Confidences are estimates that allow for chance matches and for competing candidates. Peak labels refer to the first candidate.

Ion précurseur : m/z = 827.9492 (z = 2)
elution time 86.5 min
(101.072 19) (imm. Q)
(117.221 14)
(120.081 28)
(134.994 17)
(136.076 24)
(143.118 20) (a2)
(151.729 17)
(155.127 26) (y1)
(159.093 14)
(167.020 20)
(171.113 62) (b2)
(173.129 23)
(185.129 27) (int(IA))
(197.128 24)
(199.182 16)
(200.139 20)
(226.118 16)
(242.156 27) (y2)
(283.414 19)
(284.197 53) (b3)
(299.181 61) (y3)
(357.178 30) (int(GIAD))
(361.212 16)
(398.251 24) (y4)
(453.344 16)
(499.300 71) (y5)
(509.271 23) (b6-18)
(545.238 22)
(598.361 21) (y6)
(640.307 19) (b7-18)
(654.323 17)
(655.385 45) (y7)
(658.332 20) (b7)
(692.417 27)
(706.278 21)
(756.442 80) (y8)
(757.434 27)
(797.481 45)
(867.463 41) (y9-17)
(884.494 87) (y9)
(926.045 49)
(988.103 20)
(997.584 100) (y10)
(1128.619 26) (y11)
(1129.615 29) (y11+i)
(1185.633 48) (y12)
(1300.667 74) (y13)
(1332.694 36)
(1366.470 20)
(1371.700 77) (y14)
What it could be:
  LGIADGMLQTGVTVGSK(+8.01): 99%
Modified residues: a heavy SILAC label on K17
Molecular formula: C64[13C]6H123N17[15N]2O24S
Mass error: -0.8 ppm
Intensity explained: 66%
Precursor neutral mass: 1653.884 Da
Residues whose order the peaks leave open: L1-G2

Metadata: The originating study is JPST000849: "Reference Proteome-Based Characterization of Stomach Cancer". Source organism: Homo sapiens. Recorded for this sample: strain: SNU-1; material: cells; health: stomach cancer; fraction: fraction 7. Proteins were subjected to digestion with trypsin. Tandem mass spectra were obtained on Q Exactive by means of HCD fragmentation.